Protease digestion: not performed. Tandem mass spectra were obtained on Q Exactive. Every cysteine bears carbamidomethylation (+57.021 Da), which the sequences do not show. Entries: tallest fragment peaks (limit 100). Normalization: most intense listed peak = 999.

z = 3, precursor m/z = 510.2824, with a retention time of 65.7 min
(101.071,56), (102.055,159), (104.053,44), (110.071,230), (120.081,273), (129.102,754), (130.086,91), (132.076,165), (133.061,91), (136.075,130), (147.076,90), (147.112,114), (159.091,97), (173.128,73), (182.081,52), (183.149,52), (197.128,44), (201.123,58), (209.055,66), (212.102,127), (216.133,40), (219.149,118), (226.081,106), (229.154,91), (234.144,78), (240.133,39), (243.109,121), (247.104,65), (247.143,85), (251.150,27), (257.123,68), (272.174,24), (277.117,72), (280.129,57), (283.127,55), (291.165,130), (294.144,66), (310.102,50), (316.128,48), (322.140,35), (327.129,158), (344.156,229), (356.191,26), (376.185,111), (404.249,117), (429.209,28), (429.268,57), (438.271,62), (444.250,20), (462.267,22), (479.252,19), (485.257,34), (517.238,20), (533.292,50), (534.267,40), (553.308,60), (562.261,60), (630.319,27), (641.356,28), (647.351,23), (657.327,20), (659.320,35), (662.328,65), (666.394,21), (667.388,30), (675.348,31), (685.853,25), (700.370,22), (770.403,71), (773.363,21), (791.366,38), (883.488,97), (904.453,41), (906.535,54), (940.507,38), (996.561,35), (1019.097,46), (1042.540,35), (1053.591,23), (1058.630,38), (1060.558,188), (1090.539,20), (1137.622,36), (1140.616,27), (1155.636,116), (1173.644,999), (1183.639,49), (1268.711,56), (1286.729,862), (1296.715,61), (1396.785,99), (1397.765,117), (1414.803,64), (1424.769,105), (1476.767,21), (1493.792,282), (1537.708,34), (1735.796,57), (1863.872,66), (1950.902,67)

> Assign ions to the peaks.
* 101.07 = imm. Q
* 102.06 = imm. E
* 129.10 = y_1-H2O
* 130.09 = y_1-NH3
* 147.11 = y_1
* 216.13 = y_2-H2O
* 226.08 = b_2-NH3
* 234.14 = y_2
* 243.11 = b_2
* 291.17 = y_3
* 356.19 = b_3
* 404.25 = y_4
* 533.29 = y_5
* 662.33 = y_6
* 773.36 = y_7-H2O
* 904.45 = y_8
* 1042.54 = y_9-H2O
* 1060.56 = y_9
* 1155.64 = y_10-H2O
* 1173.64 = y_10
* 1268.71 = y_11-H2O
* 1286.73 = y_11
* 1396.79 = y_12-H2O
* 1397.77 = y_12-NH3

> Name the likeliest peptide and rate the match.
NQILRIEEELGSK
ID confidence: secure, 99%

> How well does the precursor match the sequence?
The error is -0.2 ppm, given a calculated m/z of 510.2825.

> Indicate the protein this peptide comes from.
Alpha-enolase (Eno1, P17182), residues 408 to 420.